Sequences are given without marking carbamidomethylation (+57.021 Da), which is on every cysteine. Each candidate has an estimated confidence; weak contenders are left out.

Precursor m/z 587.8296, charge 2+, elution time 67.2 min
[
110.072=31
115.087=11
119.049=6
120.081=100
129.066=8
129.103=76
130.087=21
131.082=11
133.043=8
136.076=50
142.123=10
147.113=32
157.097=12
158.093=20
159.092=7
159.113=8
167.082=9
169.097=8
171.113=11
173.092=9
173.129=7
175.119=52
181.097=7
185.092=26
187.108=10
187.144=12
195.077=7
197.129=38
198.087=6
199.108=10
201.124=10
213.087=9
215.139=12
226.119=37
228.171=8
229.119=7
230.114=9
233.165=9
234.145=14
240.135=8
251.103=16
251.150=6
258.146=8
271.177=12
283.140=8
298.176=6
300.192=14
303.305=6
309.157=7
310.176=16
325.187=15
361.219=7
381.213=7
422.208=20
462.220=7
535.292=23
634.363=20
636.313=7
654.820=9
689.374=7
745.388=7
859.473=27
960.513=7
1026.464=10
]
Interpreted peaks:
129.103: y1-H2O
130.087: y1-NH3
147.113: y1
187.144: a2
197.129: b2-H2O
215.139: b2
234.145: y2
298.176: b3-H2O
325.187: internal-PQV
422.208: y4
535.292: y5
634.363: y6
745.388: y7-NH3
859.473: y8
960.513: y9
ID: ITTPQVLGMSK
Match confidence: 0.99
Alternative assignments: none
PTMs: none; Precursor mass error: +1.6 ppm; Bond coverage: 7 of 10; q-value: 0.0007; Protein: Potassium channel regulatory protein (Kcnrg, Q2TUM3)

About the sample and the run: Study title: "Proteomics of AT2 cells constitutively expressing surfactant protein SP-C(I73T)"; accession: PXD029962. Species: Mus musculus. Sample conditions: strain: C57BL/6J; material: isolated lung alveolar type 2 cells; genotype: wild type (WT/CreERT). The proteins had been digested by trypsin. Acquired on Q Exactive HF with HCD.